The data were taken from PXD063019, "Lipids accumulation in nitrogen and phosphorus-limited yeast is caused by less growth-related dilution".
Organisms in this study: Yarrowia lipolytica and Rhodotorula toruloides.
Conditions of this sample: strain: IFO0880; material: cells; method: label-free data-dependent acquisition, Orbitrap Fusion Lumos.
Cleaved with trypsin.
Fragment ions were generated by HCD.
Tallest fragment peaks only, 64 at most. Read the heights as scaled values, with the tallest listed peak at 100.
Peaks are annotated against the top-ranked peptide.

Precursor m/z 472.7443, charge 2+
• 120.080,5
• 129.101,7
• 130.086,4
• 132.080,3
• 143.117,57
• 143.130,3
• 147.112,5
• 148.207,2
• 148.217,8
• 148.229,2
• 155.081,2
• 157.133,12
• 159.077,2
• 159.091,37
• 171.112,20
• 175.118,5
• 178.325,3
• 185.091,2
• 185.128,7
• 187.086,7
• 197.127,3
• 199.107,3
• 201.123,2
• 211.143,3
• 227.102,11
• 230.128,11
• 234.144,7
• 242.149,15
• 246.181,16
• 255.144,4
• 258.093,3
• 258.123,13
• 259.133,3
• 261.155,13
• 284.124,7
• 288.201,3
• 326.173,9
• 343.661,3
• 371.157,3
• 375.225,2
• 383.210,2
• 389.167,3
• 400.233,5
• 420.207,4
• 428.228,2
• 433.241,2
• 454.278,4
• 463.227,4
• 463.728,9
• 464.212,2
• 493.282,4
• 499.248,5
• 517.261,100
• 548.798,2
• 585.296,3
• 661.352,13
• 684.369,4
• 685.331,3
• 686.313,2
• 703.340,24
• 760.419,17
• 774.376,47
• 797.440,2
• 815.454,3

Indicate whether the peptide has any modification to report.
No reportable modification.

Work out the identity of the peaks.
mz,ion
147.11,y1 +K
234.14,y2 +S
420.21,y4 +GE
517.26,y5 +P
259.13,y5^2
703.34,y6 +W
774.38,y7 +A
171.11,b2 +GI
242.15,b3 +A
428.23,b4 +W
129.10,y1-H2O
130.09,y1-NH3
499.25,y5-H2O
685.33,y6-H2O
686.31,y6-NH3
343.66,y6-NH3^2
143.12,a2
400.23,a4
155.08,int. PG
157.13,int. IA-CO
185.13,int. IA
230.13,int. AW-CO
258.12,int. AW
284.12,int. PGE
371.16,int. PGES
159.09,imm(W)

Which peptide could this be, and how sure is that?
GIAWPGESK
P(correct): 0.99
Other candidates: none in contention

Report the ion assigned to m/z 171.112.
Ion b2 is the peak at m/z 171.112: the first 2 residues (GI), charge 1+.